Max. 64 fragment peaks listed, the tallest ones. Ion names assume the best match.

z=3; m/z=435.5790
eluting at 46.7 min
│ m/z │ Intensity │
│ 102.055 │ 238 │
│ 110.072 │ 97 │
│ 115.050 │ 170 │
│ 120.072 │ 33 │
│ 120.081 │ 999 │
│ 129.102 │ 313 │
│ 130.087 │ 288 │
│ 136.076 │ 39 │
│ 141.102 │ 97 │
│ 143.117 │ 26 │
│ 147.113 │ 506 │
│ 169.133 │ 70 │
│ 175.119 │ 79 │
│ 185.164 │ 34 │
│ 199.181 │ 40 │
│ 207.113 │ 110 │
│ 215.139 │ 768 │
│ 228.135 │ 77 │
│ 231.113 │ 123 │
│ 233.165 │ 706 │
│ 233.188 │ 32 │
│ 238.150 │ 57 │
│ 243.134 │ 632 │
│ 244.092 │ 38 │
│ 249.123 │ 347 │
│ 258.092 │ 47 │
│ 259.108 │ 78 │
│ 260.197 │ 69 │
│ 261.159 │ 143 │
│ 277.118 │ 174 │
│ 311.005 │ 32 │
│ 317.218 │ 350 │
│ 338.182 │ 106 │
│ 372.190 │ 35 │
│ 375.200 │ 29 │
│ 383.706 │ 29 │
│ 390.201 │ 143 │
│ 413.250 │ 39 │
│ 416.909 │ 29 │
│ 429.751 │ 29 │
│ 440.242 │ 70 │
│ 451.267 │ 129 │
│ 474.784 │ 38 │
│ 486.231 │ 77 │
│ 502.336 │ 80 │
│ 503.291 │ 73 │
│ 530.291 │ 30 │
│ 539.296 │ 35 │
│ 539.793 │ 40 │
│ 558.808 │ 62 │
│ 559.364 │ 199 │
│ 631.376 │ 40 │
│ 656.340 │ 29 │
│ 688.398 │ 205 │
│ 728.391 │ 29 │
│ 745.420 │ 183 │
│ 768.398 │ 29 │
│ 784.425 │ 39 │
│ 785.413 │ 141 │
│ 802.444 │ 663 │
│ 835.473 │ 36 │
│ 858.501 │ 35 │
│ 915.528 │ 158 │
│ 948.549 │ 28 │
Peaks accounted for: 147.11 (y1 +K), 260.20 (y2 +I), 317.22 (y3 +G), 559.36 (y4 +K(gg)), 688.40 (y5 +E), 802.44 (y6 +N), 915.53 (y7 +I), 243.13 (b2 +IE), 390.20 (b3 +F), 503.29 (b4 +I), 129.10 (y1-H2O), 130.09 (y1-NH3), 784.43 (y6-H2O), 785.41 (y6-NH3), 372.19 (b3-H2O), 215.14 (a2), 228.14 (int IN), 233.17 (int FI-CO), 244.09 (int NE), 249.12 (int EF-CO), 259.11 (int EF-H2O), 261.16 (int FI), 277.12 (int EF), 375.20 (int FIN), 413.25 (int K(gg)GI), 486.23 (int NEK(gg)), 102.06 (immonium E), 120.08 (immonium F)
Hits:
#1 IEFINEK(gg)GIK: 0.99
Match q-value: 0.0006
Organism: Mus musculus
Measured neutral mass: 1303.715 Da

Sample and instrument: Derived from Mus musculus. Peptides were generated by digestion with trypsin. Fragmentation by HCD; spectra measured on Q Exactive.